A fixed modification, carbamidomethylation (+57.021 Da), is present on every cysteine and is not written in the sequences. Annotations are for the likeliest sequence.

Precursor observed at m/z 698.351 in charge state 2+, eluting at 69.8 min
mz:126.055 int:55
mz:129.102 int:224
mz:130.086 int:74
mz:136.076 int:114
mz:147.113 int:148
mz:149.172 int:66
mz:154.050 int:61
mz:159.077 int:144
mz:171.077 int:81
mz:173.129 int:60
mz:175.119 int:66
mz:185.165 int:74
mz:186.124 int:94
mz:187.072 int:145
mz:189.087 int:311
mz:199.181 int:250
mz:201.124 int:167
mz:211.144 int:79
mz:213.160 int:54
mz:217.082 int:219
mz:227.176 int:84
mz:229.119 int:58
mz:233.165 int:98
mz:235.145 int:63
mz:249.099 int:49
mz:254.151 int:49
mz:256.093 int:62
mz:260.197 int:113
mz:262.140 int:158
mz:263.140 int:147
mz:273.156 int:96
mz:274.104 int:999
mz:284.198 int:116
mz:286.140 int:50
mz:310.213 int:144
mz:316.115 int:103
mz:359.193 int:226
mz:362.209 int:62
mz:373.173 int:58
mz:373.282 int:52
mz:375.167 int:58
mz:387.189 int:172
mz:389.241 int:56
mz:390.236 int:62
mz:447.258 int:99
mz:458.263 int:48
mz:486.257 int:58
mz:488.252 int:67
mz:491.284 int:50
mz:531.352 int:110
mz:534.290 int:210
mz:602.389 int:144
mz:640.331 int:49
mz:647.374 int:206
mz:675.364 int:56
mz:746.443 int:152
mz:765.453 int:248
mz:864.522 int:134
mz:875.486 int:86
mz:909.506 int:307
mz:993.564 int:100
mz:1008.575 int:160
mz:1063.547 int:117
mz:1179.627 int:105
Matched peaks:
147.11 → y1 +K
260.20 → y2 +I
373.28 → y3 +I
531.35 → y5 +GT
602.39 → y6 +A
765.45 → y7 +Y
864.52 → y8 +V
993.56 → y9 +E
1179.63 → y11 +GE
217.08 → b2 +SE
274.10 → b3 +G
129.10 → y1-H2O
130.09 → y1-NH3
256.09 → b3-H2O
189.09 → a2
316.12 → internal EGE
136.08 → imm(Y)
Best hit: SEGEEVYAGTIIK
Match confidence: fairly confident
Mods: none
Chemical formula: C61H98N14O23
Monoisotopic mass: 1394.6929 Da
Intensity explained: 40%
Backbone bonds with an ion: 10 of 12
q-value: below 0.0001
Source protein: Heavy metal translocating P-type ATPase (HMPREF0397_1123, D5RD38)
Position in protein: 291-303
Taxon: Fusobacterium nucleatum
Observed mass: 1394.687 Da
Order taken from the database: S1-E2, G9-T10
Apparently also in the isolation window: TGDIVYVISGKDK [z=2] - b2 159.08, y2 262.14, b4 387.19, y3 390.24, y4 447.26, b5 486.26, y5 534.29, y6 647.37, y7 746.44, y8 909.51, y9 1008.58

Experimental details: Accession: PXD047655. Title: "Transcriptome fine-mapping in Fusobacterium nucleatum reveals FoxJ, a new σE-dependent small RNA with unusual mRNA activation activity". Species: Fusobacterium nucleatum subsp. nucleatum ATCC 23726. Experimental condition: strain: ATCC 23726; material: cells; genome: NZ_CP028109.1. The proteins had been digested by trypsin. Acquisition details: instrument Orbitrap Fusion, fragmentation HCD.